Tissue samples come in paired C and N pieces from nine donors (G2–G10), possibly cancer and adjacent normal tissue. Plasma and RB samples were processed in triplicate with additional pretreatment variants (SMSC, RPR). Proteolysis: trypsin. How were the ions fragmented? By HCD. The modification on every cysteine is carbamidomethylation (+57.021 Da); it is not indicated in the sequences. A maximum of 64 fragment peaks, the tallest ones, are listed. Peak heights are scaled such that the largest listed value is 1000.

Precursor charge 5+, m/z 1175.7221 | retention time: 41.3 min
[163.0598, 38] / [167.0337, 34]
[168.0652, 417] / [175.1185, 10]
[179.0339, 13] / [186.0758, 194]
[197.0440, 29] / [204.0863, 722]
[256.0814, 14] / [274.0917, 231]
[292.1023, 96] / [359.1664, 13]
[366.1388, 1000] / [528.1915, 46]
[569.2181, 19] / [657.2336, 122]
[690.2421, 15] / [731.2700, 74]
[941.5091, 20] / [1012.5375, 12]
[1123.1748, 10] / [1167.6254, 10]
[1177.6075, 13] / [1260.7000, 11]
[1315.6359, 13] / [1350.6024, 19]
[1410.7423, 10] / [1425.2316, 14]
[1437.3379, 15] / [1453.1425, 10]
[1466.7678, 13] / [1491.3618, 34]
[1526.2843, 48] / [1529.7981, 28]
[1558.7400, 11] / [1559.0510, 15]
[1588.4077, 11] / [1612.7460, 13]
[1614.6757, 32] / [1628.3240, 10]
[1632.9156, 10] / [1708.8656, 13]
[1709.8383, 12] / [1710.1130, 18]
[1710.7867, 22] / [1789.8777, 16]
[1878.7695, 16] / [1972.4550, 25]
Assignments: none
Best hit: not identified